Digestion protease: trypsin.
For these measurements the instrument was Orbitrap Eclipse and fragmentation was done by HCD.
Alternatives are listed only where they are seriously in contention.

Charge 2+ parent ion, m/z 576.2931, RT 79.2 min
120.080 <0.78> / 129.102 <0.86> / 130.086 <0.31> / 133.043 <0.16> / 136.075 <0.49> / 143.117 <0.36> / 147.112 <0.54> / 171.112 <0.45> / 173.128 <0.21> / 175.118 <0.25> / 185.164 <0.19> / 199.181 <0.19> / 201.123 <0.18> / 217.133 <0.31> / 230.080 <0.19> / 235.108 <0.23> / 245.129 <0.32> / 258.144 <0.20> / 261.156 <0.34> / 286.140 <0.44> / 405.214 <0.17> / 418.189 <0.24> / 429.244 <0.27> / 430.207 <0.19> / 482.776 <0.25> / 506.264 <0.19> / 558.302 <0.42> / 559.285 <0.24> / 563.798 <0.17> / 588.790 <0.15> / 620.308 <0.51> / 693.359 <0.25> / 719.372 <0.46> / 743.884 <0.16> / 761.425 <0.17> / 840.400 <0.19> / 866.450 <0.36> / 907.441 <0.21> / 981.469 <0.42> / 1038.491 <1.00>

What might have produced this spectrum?
LGDFVNMVEK
Conf.: 99%

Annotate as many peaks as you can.
147.112	y(1)
506.264	y(4)
620.308	y(5)
719.372	y(6)
866.450	y(7)
981.469	y(8)
1038.491	y(9)
171.112	b(2)
286.140	b(3)
129.102	y(1)-H2O
130.086	y(1)-NH3
143.117	a(2)
258.144	a(3)
120.080	immonium F